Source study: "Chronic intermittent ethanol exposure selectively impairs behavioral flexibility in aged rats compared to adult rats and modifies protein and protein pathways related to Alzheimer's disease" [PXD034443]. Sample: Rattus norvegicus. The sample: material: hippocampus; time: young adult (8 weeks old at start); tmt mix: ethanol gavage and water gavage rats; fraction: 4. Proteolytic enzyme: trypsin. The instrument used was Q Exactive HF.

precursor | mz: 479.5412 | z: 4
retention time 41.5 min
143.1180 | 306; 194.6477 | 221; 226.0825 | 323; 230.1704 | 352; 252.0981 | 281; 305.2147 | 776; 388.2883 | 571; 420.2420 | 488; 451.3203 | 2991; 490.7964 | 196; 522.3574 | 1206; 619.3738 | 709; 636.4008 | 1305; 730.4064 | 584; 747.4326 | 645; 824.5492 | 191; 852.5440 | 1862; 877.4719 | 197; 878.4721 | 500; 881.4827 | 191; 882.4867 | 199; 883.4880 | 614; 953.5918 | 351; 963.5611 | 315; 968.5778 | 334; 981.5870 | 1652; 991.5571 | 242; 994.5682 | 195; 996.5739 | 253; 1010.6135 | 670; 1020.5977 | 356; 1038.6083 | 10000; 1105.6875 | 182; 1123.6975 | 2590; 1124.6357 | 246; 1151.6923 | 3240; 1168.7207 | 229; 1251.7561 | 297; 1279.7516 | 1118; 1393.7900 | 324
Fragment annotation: 451.3203 -> y1+, 522.3574 -> y2+, 636.4008 -> y3+, 420.2420 -> b1+, 852.5440 -> b2+, 981.5870 -> b3+, 1038.6083 -> b4+, 1151.6923 -> b5+, 1279.7516 -> b6+, 1393.7900 -> b7+, 619.3738 -> y3-NH3+, 747.4326 -> y4-NH3+, 1020.5977 -> b4-H2O+, 824.5492 -> a2+, 953.5918 -> a3+, 1010.6135 -> a4+, 1123.6975 -> a5+, 1251.7561 -> a6+, 305.2147 -> tag ion
Call: (+304.21)-DK(+304.21)EGIQNAK(+304.21)
P(correct): 99%
PTMs: a TMTpro tag on the N-terminus, a TMTpro tag on K2 and a TMTpro tag on K9
Chemical formula: C65[13C]21H146N16[15N]6O25
Share of listed intensity explained: 82%
Bonds covered: 8 of 8
Protein: Hexokinase-1 (Hk1, P05708)
Position in protein: 345-353
Residues the ladder does not order: none